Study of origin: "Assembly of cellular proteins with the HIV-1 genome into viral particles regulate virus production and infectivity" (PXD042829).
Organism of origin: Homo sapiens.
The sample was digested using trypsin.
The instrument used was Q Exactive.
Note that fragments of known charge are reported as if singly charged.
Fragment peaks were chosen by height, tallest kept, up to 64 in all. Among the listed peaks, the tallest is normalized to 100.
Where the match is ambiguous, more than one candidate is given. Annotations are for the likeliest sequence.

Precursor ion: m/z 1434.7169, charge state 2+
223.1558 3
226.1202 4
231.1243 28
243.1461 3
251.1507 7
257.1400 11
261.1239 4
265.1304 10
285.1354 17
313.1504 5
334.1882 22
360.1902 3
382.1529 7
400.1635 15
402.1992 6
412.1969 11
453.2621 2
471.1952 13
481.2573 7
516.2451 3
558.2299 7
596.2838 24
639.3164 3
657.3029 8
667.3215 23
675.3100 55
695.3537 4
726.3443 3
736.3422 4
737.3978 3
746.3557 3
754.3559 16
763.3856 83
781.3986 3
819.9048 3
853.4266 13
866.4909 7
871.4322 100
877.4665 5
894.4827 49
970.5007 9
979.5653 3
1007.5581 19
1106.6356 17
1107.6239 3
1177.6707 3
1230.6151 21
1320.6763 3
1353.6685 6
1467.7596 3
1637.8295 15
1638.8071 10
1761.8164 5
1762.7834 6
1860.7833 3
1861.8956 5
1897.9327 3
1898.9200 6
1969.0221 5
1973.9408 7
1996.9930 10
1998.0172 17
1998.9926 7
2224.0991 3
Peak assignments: 675.3100 y6; 871.4322 y8; 970.5007 y9; 1230.6151 y11; 1761.8164 y16; 1973.9408 y18; 2224.0991 y20; 402.1992 b4; 516.2451 b5; 781.3986 b7; 894.4827 b8; 1007.5581 b9; 1106.6356 b10; 1177.6707 b11; 1637.8295 b15; 1897.9327 b17; 1996.9930 b18; 657.3029 y6-18; 853.4266 y8-18; 313.1504 b3-18; 763.3856 b7-18; 877.4665 b8-17; 1320.6763 b12-17; 866.4909 a8; 979.5653 a9; 223.1558 int. HI-28; 243.1461 int. NK; 251.1507 int. HI; 257.1400 int. HF-28; 261.1239 int. PY; 285.1354 int. HF; 334.1882 int. PVH; 360.1902 int. PYV; 400.1635 int. HFD; 481.2573 int. PVHF; 596.2838 int. PVHFD; 667.3215 int. PVHFDA; 1898.9200 b17 isotope
Ranked matches:
#1 TTQANKHIIVAC[Carbamidomethyl]EGNPYVPVHFDASV isolated at M+1 [fairly confident, 90%]
Modifications: carbamidomethylation on C12 | Share of listed intensity explained: 76% | Neutral mass: 2867.419 Da (M+1 peak)